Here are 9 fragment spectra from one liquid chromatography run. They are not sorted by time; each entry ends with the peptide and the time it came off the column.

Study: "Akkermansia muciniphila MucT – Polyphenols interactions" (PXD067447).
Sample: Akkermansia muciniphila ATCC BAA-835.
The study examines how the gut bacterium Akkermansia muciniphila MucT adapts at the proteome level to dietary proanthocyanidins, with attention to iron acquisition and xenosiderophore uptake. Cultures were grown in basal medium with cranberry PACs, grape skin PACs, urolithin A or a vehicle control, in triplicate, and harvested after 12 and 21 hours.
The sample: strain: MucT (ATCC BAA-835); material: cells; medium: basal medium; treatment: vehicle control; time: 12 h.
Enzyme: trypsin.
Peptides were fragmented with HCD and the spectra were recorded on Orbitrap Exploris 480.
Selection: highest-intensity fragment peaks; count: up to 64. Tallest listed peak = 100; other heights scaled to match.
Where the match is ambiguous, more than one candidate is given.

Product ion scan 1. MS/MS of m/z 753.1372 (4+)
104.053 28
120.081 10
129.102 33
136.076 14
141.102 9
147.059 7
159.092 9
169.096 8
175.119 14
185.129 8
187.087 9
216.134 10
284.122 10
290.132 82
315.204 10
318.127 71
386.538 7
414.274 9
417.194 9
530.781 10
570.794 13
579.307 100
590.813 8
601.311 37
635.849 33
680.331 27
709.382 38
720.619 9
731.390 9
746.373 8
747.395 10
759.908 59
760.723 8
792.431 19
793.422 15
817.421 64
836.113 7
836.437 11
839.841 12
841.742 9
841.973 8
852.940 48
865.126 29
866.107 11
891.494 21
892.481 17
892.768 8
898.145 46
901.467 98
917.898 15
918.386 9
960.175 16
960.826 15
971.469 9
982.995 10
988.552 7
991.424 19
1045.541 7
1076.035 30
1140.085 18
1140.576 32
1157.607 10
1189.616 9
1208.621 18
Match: MWVSKVKGEYPADTFLPPFENRLER, probability 0.99
Interpreted peaks:
  104.053 imm(M)
  120.081 imm(F)
  136.076 imm(Y)
  141.102 int PA-CO
  159.092 imm(W)
  169.096 int PA
  175.119 y1
  216.134 int SK
  284.122 int PAD
  290.132 a2
  315.204 int VSK
  318.127 b2
  386.538 y9 3+
  414.274 int VSKV
  417.194 b3
  530.781 y8 2+
  570.794 y9-NH3 2+
  579.307 y9 2+
  601.311 y15 3+
  635.849 y10 2+
  680.331 b12-NH3 2+
  709.382 y11 2+
  731.390 b6
  746.373 b13 2+
  759.908 y12 2+
  793.422 y20 3+
  817.421 y13 2+
  836.113 y21 3+
  852.940 y14 2+
  865.126 y22 3+
  898.145 y23 3+
  901.467 y15 2+
  960.175 y24 3+
  982.995 y16 2+
  1045.541 b9
  1076.035 y18 2+
  1140.085 y19 2+
  1140.576 y9-NH3
  1157.607 y9
  1189.616 y20 2+
  1208.621 b10
RT: 33.1 min

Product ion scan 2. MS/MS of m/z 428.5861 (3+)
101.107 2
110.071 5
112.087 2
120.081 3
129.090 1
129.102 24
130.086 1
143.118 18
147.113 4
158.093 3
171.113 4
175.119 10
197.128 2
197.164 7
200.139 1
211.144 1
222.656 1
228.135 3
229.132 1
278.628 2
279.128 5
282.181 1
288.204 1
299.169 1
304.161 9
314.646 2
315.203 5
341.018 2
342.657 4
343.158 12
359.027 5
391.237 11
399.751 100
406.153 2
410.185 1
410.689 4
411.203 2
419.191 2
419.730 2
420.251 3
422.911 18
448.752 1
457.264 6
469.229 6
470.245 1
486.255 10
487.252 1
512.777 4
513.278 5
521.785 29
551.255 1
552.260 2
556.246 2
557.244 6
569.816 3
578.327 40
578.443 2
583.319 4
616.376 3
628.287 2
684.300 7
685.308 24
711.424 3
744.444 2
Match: KIEDPKERLR, probability 0.99
Interpreted peaks:
  101.107 a1
  112.087 imm(R-NH3)
  158.093 y1-NH3
  175.119 y1
  222.656 y3 2+
  288.204 y2
  391.237 y6-NH3 2+
  399.751 y6 2+
  422.911 p-NH3 3+
  448.752 y7-NH3 2+
  457.264 y7 2+
  469.229 b4-NH3
  486.255 b4
  512.777 y8-H2O 2+
  513.278 y8-H2O 2+ isotope
  521.785 y8 2+
  569.816 y9-NH3 2+
  578.327 y9 2+
RT: 8.3 min

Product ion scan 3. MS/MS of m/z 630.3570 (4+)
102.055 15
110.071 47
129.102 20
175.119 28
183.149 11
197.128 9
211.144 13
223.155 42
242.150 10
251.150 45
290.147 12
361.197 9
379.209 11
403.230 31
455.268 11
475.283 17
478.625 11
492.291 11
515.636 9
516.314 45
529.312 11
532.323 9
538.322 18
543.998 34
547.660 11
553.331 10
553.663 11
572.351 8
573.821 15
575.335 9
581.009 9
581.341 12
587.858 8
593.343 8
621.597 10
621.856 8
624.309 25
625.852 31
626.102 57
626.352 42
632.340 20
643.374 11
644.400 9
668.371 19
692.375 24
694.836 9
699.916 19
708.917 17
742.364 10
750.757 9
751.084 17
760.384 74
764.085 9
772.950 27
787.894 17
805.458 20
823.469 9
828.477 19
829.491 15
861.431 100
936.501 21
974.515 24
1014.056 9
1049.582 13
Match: HIQLTLSRPKLEQLTEDLLDR, probability 0.99
Interpreted peaks:
  102.055 imm(E)
  110.071 imm(H)
  175.119 y1
  223.155 a2
  242.150 int IQ
  251.150 b2
  290.147 y2
  361.197 b3-H2O
  379.209 b3
  403.230 y3
  475.283 b8 2+
  492.291 b4
  515.636 b13 3+
  516.314 y4
  553.331 b14 3+
  553.663 b14 3+ isotope
  575.335 b5-H2O
  587.858 b10 2+
  593.343 b5
  625.852 p-H2O 4+
  626.102 p-NH3 4+
  626.352 p-NH3 4+ isotope
  644.400 b11 2+
  668.371 b17 3+
  699.916 b12-H2O 2+
  708.917 b12 2+
  760.384 y6
  772.950 b13 2+
  829.491 b14 2+
  861.431 y7
  974.515 y8
  1014.056 y17 2+
  1049.582 b18-H2O 2+
Further peaks fit a co-eluting peptide: LPIMLYSIPGR, 2+, precursor 630.36. Ions: b2 211.144, b4 455.268, y5 529.312, y6 692.375, y7 805.458, y8 936.501
RT: 37.8 min

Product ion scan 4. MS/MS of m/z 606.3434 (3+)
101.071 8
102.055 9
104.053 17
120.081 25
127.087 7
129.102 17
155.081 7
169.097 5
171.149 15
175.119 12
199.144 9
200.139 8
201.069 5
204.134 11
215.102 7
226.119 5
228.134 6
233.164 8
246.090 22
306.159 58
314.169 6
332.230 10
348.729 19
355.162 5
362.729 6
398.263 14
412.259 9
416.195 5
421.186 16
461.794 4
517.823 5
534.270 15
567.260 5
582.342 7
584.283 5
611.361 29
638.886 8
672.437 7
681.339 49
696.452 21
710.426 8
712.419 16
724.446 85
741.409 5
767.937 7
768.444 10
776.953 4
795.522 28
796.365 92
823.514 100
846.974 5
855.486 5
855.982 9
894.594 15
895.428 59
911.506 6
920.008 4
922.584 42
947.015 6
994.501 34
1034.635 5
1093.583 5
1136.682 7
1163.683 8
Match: LRNIGGLVVVDFIDMR, probability 0.99
Interpreted peaks:
  104.053 imm(M)
  120.081 imm(F)
  127.087 b2-NH3 2+
  171.149 int VV-CO
  175.119 y1
  199.144 int VV
  200.139 int NI-CO
  215.102 int VD
  228.134 int NI
  306.159 y2
  314.169 int VVD
  362.729 b7 2+
  412.259 b8 2+
  421.186 y3
  461.794 b9 2+
  534.270 y4
  611.361 b6
  681.339 y5
  696.452 a7
  724.446 b7
  795.522 a8
  796.365 y6
  823.514 b8
  894.594 a9
  895.428 y7
  922.584 b9
  994.501 y8
  1136.682 b11
RT: 45.2 min

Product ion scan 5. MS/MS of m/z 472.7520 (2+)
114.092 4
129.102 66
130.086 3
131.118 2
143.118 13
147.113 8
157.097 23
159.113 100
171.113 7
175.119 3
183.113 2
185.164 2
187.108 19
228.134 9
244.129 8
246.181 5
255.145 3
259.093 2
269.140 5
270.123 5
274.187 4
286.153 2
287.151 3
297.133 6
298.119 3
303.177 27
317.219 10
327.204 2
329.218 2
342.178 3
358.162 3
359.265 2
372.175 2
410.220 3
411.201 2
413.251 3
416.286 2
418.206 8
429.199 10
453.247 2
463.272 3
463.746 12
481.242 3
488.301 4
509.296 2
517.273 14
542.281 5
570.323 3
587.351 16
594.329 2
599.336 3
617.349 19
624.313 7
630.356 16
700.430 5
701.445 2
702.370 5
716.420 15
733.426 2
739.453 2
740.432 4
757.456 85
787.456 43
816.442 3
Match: QWIVDQR, probability 0.99
Interpreted peaks:
  175.119 y1
  286.153 y2-NH3
  287.151 a2
  297.133 b2-H2O
  298.119 b2-NH3
  303.177 y2
  410.220 b3-H2O
  411.201 b3-NH3
  418.206 y3
  463.746 p-H2O 2+
  517.273 y4
  624.313 b5-H2O
  630.356 y5
  816.442 y6
Further peaks fit a co-eluting peptide: GVAVEEIVK, 2+, precursor 472.28. Ions: y1 147.113, b2 157.097, b3 228.134, y2 246.181, b4 327.204, y3 359.265, y5 617.349, y6 716.420, y7 787.456
RT: 21.9 min

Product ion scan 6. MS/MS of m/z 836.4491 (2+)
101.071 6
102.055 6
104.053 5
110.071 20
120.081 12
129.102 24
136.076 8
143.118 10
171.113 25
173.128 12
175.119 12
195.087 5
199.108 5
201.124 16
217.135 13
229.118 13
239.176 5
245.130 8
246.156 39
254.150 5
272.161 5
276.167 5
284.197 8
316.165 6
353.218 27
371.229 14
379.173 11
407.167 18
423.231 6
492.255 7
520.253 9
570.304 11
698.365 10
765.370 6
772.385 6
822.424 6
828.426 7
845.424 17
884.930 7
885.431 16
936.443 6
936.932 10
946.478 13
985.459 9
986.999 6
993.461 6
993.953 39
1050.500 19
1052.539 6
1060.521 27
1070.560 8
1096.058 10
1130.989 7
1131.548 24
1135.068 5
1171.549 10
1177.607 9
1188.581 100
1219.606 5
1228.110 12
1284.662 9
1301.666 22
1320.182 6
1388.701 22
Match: VALSIGANTFQFFTR, probability 0.99
Interpreted peaks:
  101.071 imm(Q)
  120.081 imm(F)
  143.118 a2
  171.113 b2
  173.128 int LS-CO
  175.119 y1
  201.124 int LS
  254.150 int ALS-H2O
  272.161 int ALS
  276.167 y2
  284.197 b3
  353.218 b4-H2O
  371.229 b4
  423.231 y3
  570.304 y4
  698.365 y5
  845.424 y6
  946.478 y7
  1060.521 y8
  1131.548 y9
  1171.549 y10-NH3
  1188.581 y10
  1301.666 y11
  1388.701 y12
RT: 44.7 min

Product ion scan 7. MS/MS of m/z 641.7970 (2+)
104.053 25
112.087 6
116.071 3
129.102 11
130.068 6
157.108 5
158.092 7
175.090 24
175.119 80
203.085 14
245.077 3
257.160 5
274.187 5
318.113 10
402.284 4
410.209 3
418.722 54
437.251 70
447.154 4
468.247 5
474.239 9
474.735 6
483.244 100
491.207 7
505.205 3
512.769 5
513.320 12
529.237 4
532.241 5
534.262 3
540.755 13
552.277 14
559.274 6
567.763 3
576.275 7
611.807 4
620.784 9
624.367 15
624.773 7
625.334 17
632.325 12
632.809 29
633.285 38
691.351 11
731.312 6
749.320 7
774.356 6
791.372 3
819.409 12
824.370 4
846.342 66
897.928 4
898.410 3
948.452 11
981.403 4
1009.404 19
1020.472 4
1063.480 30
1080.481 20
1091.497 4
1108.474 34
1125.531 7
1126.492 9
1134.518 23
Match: MADEQRDYVR, probability 0.99
Interpreted peaks:
  104.053 imm(M)
  112.087 imm(R-NH3)
  157.108 y1-H2O
  158.092 y1-NH3
  175.090 a2
  175.119 y1
  203.085 b2
  245.077 int DE
  257.160 y2-NH3
  274.187 y2
  318.113 b3
  410.209 y6-NH3 2+
  418.722 y6 2+
  437.251 y3
  447.154 b4
  474.239 y7-H2O 2+
  474.735 y7-NH3 2+
  483.244 y7 2+
  505.205 b8 2+
  529.237 int DEQR
  532.241 y8-NH3 2+
  534.262 y4-H2O
  540.755 y8 2+
  552.277 y4
  567.763 y9-NH3 2+
  576.275 y9 2+
  633.285 p-NH3 2+
  691.351 y5-NH3
  731.312 b6
  819.409 y6-NH3
  846.342 b7
  948.452 y7-NH3
  981.403 a8
  1009.404 b8
  1063.480 y8-NH3
  1080.481 a9
  1108.474 b9
  1134.518 y9-NH3
RT: 10.4 min

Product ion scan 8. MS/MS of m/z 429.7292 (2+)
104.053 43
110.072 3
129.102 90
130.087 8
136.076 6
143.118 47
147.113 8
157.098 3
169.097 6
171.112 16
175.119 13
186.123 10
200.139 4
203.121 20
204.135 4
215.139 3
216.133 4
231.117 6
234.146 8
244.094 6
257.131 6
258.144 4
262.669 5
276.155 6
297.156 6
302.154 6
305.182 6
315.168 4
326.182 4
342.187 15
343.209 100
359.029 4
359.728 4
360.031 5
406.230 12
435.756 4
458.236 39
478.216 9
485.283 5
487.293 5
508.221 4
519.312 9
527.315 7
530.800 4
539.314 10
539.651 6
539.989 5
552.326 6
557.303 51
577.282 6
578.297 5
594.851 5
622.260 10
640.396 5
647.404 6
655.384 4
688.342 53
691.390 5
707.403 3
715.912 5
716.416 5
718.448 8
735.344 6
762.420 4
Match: GLMVDPAR, probability 0.99
Interpreted peaks:
  104.053 imm(M)
  143.118 a2
  169.097 int PA
  171.112 b2
  175.119 y1
  203.121 int MV-CO
  231.117 int MV
  302.154 b3
  326.182 y3-NH3
  343.209 y3
  458.236 y4
  557.303 y5
  688.342 y6
Further peaks fit a co-eluting peptide: VGKELKDQVAKLTASK, 4+, precursor 429.51. Ions: y1 147.113, b2 157.098, y2 234.146, y3 305.182, y4 406.230, y5 519.312, b5 527.315, y6 647.404, y7 718.448
RT: 18.6 min

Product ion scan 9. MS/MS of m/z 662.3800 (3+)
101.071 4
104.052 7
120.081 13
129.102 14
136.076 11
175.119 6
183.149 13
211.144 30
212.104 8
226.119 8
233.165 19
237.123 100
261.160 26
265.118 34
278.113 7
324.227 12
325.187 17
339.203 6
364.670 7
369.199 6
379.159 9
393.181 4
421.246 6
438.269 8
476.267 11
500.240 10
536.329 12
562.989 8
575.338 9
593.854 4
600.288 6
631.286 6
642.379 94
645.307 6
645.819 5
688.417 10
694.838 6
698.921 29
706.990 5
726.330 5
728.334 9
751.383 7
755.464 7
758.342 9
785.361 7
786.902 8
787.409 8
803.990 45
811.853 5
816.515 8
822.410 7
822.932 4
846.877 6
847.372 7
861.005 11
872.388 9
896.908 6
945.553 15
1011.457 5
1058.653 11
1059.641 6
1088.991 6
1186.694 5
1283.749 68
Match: TYNPLLPQIEKLVAVMR, probability 0.99
Interpreted peaks:
  101.071 imm(Q)
  104.052 imm(M)
  136.076 imm(Y)
  175.119 y1
  183.149 int PL-CO
  211.144 int PL
  212.104 int NP
  226.119 int PQ
  237.123 a2
  265.118 b2
  278.113 int YN
  324.227 int PLL
  325.187 int NPL
  339.203 int LPQ
  379.159 b3
  438.269 int NPLL
  476.267 y4
  536.329 y14 3+
  575.338 y5
  593.854 y10 2+
  642.379 y11 2+
  688.417 y6
  698.921 y12 2+
  755.464 y13 2+
  803.990 y14 2+
  816.515 y7
  861.005 y15 2+
  945.553 y8
  1058.653 y9
  1186.694 y10
  1283.749 y11
RT: 51.9 min